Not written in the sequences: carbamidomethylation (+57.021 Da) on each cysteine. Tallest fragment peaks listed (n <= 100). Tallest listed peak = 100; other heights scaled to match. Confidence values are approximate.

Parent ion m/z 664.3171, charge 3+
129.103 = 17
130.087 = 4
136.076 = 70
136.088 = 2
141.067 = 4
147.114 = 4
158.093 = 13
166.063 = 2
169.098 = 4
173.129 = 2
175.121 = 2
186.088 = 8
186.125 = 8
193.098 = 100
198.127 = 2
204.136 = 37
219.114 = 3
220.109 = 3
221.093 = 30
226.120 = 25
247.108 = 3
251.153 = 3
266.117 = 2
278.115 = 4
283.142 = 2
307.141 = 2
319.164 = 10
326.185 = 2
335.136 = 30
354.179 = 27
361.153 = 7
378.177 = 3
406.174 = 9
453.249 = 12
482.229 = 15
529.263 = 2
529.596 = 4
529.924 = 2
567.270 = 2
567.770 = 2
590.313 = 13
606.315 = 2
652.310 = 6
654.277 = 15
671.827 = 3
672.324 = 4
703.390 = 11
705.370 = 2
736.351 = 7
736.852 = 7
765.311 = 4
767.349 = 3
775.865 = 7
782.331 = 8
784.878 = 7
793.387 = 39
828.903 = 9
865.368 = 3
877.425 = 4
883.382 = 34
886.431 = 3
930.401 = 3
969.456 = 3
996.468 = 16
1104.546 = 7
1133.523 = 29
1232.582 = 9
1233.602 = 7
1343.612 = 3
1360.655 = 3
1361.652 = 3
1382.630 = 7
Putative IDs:
  GYNAPQQVHITQGDYDGK - very strong
Calculated monoisotopic mass: 1989.9181 Da; Error: +5.7 ppm; Backbone bonds with an ion: 14 of 17; Observed mass: 1989.929 Da; Residues the ladder does not order: G1-Y2, P5-Q6, G13-D14
Peak annotations: 147.114 y1 +K, 204.136 y2 +G, 319.164 y3 +D, 482.229 y4 +Y, 654.277 y6 +GD, 782.331 y7 +Q, 883.382 y8 +T, 996.468 y9 +I, 1133.523 y10 +H, 567.270 y10^2, 1232.582 y11 +V, 1360.655 y12 +Q, 793.387 y14^2 +PQ, 828.903 y15^2 +A, 221.093 b2 +GY, 335.136 b3 +N, 406.174 b4 +A, 129.103 y1-H2O, 130.087 y1-NH3, 186.125 y2-H2O, 765.311 y7-NH3, 865.368 y8-H2O, 1343.612 y12-NH3, 671.827 y12-H2O^2, 672.324 y12-NH3^2, 736.351 y13-NH3^2, 784.878 y14-NH3^2, 877.425 y16-NH3^2, 193.098 a2, 307.141 a3, 378.177 a4, 158.093 internal-NA-CO, 169.098 internal-AP, 186.088 internal-NA, 226.120 internal-PQ, 251.153 internal-HI, 278.115 internal-YN, 283.142 internal-NAP, 354.179 internal-PQQ, 453.249 internal-PQQV, 703.390 internal-PQQVHI, 136.076 immonium Y, 567.770 y10^2 isotope, 736.852 y13-NH3^2 isotope, 1361.652 y12 isotope

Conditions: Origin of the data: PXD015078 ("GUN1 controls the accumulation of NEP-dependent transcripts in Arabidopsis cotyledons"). The sample material stems from Arabidopsis thaliana. The peptides come from proteins digested with trypsin. Data acquired on Q Exactive.